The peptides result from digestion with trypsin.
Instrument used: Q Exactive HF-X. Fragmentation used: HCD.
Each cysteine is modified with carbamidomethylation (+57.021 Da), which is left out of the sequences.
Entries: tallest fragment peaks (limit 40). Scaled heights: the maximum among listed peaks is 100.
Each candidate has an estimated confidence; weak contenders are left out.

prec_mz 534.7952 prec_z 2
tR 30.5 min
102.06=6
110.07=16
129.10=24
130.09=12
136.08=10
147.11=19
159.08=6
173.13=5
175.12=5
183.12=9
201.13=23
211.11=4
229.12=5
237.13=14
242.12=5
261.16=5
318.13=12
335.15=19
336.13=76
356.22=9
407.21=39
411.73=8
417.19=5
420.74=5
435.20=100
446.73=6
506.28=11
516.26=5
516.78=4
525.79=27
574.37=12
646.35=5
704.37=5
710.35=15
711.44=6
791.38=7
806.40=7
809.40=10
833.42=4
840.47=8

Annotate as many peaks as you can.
{"a1": 102.06, "imm H": 110.07, "y1-H2O": 129.10, "y1-NH3": 130.09, "y1": 147.11, "a2": 201.13, "b2-H2O": 211.11, "b2": 229.12, "y6++": 356.22, "y7-H2O++": 411.73, "y7++": 420.74, "precursor-H2O++": 525.79, "y5": 574.37, "b7-H2O": 791.38, "y7": 840.47}

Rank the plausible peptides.
1) EVEHSLNIK 99%

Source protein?
Antitermination protein BlgG (CNY62_04790, A0A1D2KK67, Brochothrix thermosphacta), residues 81 to 89 (shared; other genes: 1).

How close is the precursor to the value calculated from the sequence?
The mass error is +13.8 ppm, as the calculated m/z is 534.7878.